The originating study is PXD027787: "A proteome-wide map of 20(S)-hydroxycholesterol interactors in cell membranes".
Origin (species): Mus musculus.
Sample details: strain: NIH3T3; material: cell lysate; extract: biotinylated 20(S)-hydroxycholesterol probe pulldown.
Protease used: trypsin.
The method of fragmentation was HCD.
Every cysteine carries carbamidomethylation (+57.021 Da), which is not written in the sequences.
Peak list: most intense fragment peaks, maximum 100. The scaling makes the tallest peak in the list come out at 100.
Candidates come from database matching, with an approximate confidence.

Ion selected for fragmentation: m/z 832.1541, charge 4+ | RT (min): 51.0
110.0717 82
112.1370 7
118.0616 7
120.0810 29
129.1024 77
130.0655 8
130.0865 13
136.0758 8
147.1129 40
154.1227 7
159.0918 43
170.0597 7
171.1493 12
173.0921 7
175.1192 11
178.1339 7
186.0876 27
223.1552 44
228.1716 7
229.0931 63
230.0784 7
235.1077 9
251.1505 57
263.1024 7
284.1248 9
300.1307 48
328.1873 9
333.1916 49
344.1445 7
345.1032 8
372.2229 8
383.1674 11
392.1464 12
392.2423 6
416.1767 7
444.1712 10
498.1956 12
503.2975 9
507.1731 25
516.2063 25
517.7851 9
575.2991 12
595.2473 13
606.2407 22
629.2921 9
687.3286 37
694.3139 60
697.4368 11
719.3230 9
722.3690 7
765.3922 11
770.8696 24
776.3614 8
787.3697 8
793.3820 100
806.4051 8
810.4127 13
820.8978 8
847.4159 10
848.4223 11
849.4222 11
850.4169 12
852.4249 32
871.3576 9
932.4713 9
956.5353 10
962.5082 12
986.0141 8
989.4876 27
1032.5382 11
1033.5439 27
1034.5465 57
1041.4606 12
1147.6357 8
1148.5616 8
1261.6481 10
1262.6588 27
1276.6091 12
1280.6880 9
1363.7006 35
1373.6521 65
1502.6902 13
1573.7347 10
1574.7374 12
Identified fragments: 147.11 (y(1)), 333.19 (y(2)), 503.30 (y(4)), 765.39 (y(6)), 852.42 (y(7)), 989.49 (y(8)), 1276.61 (y(11)), 1373.65 (y(12)), 687.33 (y(12) 2+), 1502.69 (y(13)), 1573.73 (y(14)), 787.37 (y(14) 2+), 251.15 (b(2)), 595.25 (b(5)), 694.31 (b(6)), 793.38 (b(7)), 517.79 (b(9) 2+), 575.30 (b(10) 2+), 770.87 (b(13) 2+), 129.10 (y(1)-H2O), 130.09 (y(1)-NH3), 776.36 (b(7)-NH3), 223.16 (a(2)), 228.17 (internal VK), 230.08 (internal ND), 235.11 (internal SF), 263.10 (internal DF), 284.12 (internal PEG), 328.19 (internal DVI), 344.14 (internal EDV), 345.10 (internal NDD), 383.17 (internal GTHS), 392.15 (internal DFE), 444.17 (internal NDDV), 507.17 (internal DFED), 110.07 (immonium H), 120.08 (immonium F), 159.09 (immonium W), 1574.74 (y(14) isotope)
Call: HLNDDVVKIDFEDVIAEPEGTHSFDGIWK [0.99]
Chemical formula: C150H221N37O49; Monoisotopic mass: 3324.5939 Da; Precursor error: -2.0 ppm; Share of listed intensity explained: 61%; From protein: Caveolin-1 (Cav1, P49817); Position in protein: 58-86; Neutral mass: 3324.587 Da; Stretches of unproven order: H1-L2, N3-D5, K8-I9, F11-D13, V14-I15, E19-T21, F24-D25, G26-I27